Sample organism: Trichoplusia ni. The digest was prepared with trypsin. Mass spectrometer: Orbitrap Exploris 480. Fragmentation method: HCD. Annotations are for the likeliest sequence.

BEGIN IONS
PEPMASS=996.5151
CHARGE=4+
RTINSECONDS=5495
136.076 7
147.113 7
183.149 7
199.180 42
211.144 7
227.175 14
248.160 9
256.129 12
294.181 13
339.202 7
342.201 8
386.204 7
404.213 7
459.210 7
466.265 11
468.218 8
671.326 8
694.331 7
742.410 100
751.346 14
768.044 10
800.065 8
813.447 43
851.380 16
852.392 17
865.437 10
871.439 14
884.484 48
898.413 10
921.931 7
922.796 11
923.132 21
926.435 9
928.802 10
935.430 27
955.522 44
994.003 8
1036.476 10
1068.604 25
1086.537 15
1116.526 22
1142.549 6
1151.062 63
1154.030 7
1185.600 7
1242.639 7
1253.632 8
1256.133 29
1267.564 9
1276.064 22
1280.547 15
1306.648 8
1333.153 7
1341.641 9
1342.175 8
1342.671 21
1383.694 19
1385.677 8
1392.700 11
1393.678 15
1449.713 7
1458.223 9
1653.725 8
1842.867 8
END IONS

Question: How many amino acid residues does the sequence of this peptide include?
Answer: It has 37 residues.

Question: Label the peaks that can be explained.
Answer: y6 = 742.41, b21 2+ = 1151.06, y8 = 884.48, y9 = 955.52, y7 = 813.45, b23 2+ = 1256.13, y10 = 1068.60, b10 = 1116.53, b25 2+ iso1 = 1342.67, b26-H2O 2+ = 1383.69, b7 = 851.38, b20 2+ = 1086.54, b24 3+ = 871.44, b26 2+ = 1392.70, b26 3+ = 928.80, b27 2+ = 1458.22, b12 = 1341.64, b24 2+ = 1306.65, b25 2+ = 1342.18, b12 2+ = 671.33, b22 3+ = 800.07, b18 2+ = 994.00, y1 = 147.11, b27-NH3 2+ = 1449.71, internal-PL-CO = 183.15, imm(Y) = 136.08, y3 = 404.21, internal-PL = 211.14, internal-PLQ = 339.20, y3-H2O = 386.20, b21-NH3 2+ = 1142.55

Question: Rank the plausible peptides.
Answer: YTANMRNPPAPQPAVHIQGQEPLTATMLAAAPLQEQK
How sure: 0.99

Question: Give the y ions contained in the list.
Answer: y1, y3, y6, y7, y8, y9 and y10.

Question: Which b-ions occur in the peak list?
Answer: b7, b10, b12, b18, b20, b21, b22, b23, b24, b25, b26 and b27.

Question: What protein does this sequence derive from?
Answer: Polyadenylate-binding protein (LOC113496349, A0A7E5VT50), residues 507 to 543.